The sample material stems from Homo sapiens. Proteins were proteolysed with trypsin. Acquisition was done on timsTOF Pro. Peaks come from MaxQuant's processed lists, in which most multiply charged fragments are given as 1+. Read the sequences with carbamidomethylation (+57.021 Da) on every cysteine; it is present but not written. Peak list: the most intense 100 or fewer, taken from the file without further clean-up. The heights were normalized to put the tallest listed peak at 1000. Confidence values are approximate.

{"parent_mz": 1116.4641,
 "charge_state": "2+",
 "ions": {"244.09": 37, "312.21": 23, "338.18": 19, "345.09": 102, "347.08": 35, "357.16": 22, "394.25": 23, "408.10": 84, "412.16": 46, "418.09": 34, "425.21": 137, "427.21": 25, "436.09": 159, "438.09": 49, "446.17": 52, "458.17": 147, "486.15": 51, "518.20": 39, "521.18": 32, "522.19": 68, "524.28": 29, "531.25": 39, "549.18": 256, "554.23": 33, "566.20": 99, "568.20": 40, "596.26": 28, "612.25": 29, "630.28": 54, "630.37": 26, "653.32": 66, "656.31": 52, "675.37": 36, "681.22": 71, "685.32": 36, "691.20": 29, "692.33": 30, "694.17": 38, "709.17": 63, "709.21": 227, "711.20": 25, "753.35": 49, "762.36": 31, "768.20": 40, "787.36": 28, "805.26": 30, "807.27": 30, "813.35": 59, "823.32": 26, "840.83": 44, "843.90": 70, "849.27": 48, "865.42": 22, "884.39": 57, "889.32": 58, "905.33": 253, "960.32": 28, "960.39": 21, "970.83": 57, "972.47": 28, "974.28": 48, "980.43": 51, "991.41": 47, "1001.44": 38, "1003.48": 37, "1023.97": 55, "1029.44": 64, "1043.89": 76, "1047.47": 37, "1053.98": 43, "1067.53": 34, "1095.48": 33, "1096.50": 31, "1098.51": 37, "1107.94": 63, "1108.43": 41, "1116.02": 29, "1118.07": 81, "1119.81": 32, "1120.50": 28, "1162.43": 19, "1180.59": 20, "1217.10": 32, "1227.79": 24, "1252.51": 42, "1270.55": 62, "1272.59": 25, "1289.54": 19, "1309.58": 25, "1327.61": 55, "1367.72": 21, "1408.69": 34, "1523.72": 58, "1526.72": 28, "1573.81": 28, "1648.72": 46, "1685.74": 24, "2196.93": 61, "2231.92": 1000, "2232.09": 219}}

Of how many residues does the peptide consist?
Residue count: 19.

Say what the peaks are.
y2 338.18
y3 425.21
y4 524.28
y5 653.32
y6 813.35
y7 884.39
y11 1270.55
y12 1327.61
y14 1523.72
y14(2+) 762.36
b3 436.09
b4 549.18
b5 709.21
b7 905.33
y8-NH3 980.43
y12-H2O 1309.58
y14-H2O(2+) 753.35
b3-H2O 418.09
b5-H2O 691.20
a3 408.10
a4 521.18
a5 681.22
precursor-NH3(2+) 1107.94
precursor 2231.92
int. CPV 357.16

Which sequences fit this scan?
CDCICPVGSQ(+0.98)GLACEVSYR, probability 0.95

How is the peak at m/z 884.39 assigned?
The ion y7 gives the peak at m/z 884.39; it corresponds to the last 7 residues (ACEVSYR), charge 1+.

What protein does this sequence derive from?
Complement component C8 beta chain (C8B, P07358), residues 521 to 539.

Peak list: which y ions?
y2, y3, y4, y5, y6, y7, y11, y12 and y14.